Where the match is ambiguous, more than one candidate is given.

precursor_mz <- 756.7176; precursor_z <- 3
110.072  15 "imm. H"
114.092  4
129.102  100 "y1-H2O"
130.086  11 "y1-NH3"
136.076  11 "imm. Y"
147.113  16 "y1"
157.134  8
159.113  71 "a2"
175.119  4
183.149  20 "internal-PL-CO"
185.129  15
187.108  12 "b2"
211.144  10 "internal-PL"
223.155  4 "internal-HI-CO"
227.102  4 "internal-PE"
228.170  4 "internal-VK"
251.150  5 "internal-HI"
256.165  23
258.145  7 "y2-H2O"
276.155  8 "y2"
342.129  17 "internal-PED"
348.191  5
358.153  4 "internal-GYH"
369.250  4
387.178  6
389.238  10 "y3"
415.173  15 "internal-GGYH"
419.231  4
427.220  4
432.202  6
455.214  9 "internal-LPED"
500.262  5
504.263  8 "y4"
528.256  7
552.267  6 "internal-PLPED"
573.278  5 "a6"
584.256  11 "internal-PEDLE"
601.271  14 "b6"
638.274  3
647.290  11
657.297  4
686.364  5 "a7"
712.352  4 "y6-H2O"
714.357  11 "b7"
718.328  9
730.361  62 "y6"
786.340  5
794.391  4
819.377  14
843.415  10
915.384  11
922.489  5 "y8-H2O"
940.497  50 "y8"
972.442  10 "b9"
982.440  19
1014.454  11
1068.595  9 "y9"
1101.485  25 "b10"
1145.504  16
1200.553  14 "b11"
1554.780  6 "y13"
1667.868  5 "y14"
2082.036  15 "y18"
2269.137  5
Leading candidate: SVGGYHIEEEVKPLPEDLEK
Assignment confidence: 99%
Could also be: none close
Calculated mass: 2267.1321 Da | Share of listed intensity explained: 74% | Cleavages seen: 12 of 19 | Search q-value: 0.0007 | Species: Spodoptera frugiperda | Neutral mass: 2267.131 Da

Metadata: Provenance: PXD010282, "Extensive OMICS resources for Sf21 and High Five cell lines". The study covers Spodoptera frugiperda and Trichoplusia ni. Sample details: strain: Sf21; material: cells; extract: tryptic peptides, high pH reversed-phase prefractionated; method: MaxQuant Andromeda peak list, HCD FTMS. The digestion used trypsin. Fragment peaks have been charge-reduced to 1+ wherever their charge could be determined.